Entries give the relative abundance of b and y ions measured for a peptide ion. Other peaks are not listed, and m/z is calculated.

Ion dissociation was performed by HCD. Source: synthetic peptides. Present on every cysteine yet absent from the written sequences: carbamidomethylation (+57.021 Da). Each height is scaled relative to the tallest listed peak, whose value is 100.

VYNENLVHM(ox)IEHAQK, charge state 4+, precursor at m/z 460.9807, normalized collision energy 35
505.248|100 [y8^2]  483.267|55 [y4]  346.208|48 [y3]  147.113|45 [y1]  612.310|45 [y5]
554.782|44 [y9^2]  725.394|44 [y6]  1009.488|42 [y8]  872.429|40 [y7]  275.171|28 [y2]
668.346|25 [y11^2]  263.139|24 [b2]  611.324|23 [y10^2]  789.888|20 [y13^2]  733.352|18 [b6]
732.867|17 [y12^2]  337.168|12 [y8^3]  1108.557|10 [y9]  377.182|7 [b3]  370.190|5 [y9^3]
436.718|5 [y7^2]  242.137|4 [y4^2]  581.282|3 [y14^3]

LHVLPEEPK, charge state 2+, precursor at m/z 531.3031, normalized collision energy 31
251.150|100 [b2]  474.761|68 [y8^2]  244.166|66 [y2]  811.456|65 [y7]  350.219|55 [b3]
599.304|50 [y5]  712.388|45 [y6]  147.113|35 [y1]  463.303|13 [b4]  818.441|11 [b7]
689.398|6 [b6]  373.208|5 [y3]  502.251|3 [y4]

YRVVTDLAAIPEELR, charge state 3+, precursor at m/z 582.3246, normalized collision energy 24
643.341|100 [y5]  322.174|40 [y5^2]  989.541|32 [b9]  495.274|25 [b9^2]  459.756|23 [b8^2]
827.462|7 [y7]  918.504|7 [b8]  424.237|6 [b7^2]  756.425|6 [y6]  1102.625|6 [b10]
378.716|5 [y6^2]  847.467|5 [b7]  551.816|4 [b10^2]  734.383|4 [b6]  288.203|2 [y2]
546.288|2 [y4]  898.499|2 [y8]  417.246|1 [y3]